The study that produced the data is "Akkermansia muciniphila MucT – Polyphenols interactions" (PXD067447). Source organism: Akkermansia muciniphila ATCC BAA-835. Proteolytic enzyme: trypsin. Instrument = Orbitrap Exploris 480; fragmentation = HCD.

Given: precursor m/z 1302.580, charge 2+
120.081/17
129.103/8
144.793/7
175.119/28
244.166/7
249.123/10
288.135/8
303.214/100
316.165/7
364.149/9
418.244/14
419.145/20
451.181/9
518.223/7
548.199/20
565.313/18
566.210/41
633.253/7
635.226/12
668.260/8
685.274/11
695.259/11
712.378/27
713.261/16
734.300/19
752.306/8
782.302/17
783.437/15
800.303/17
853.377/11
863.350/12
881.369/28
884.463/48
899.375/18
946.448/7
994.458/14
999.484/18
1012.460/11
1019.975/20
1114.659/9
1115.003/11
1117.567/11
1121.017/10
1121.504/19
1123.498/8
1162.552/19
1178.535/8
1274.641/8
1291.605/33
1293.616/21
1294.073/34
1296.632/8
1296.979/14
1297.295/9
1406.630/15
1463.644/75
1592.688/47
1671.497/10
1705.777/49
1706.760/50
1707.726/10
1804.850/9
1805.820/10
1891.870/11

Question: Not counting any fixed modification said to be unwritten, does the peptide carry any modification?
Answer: None to report.

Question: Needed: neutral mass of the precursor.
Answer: Computed: 2603.145 Da. Method: (m/z − 1.00728) × 2.

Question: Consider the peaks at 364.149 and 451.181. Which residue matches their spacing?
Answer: With a residue mass of 87.032, serine (S) matches the gap of 87.032.

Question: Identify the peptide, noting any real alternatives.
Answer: FTDSDFSVLEGDEYDTAFFDKR - 0.99

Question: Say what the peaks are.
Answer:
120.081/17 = Imm-F
129.103/8 = unknown
144.793/7 = unknown
175.119/28 = y1+
244.166/7 = unknown
249.123/10 = b2+
288.135/8 = unknown
303.214/100 = y2+
316.165/7 = unknown
364.149/9 = b3+
418.244/14 = y3+
419.145/20 = unknown
451.181/9 = b4+
518.223/7 = unknown
548.199/20 = b5-H2O+
565.313/18 = y4+
566.210/41 = b5+
633.253/7 = unknown
635.226/12 = unknown
668.260/8 = unknown
685.274/11 = unknown
695.259/11 = b6-H2O+
712.378/27 = y5+
713.261/16 = unknown
734.300/19 = unknown
752.306/8 = unknown
782.302/17 = b7-H2O+
783.437/15 = unknown
800.303/17 = b7+
853.377/11 = y14++
863.350/12 = unknown
881.369/28 = b8-H2O+
884.463/48 = y7+
899.375/18 = b8+
946.448/7 = y16++
994.458/14 = b9-H2O+
999.484/18 = y8+
1012.460/11 = b9+
1019.975/20 = y17++
1114.659/9 = unknown
1115.003/11 = unknown
1117.567/11 = unknown
1121.017/10 = y19++
1121.504/19 = unknown
1123.498/8 = b10-H2O+
1162.552/19 = y9+
1178.535/8 = y20++
1274.641/8 = unknown
1291.605/33 = y10+
1293.616/21 = unknown
1294.073/34 = precursor-NH3++
1296.632/8 = unknown
1296.979/14 = unknown
1297.295/9 = unknown
1406.630/15 = y11+
1463.644/75 = y12+
1592.688/47 = y13+
1671.497/10 = unknown
1705.777/49 = y14+
1706.760/50 = unknown
1707.726/10 = unknown
1804.850/9 = y15+
1805.820/10 = unknown
1891.870/11 = y16+

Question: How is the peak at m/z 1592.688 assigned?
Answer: The peak at m/z 1592.688 is y13+: the last 13 residues (EGDEYDTAFFDKR), charge 1+.

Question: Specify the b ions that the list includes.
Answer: b2, b3, b4, b5, b7, b8 and b9.

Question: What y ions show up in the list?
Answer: y1, y2, y3, y4, y5, y7, y8, y9, y10, y11, y12, y13, y14, y15, y16, y17, y19 and y20.

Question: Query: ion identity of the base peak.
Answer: m/z 303.214: y2+, the last 2 residues (KR), charge 1+.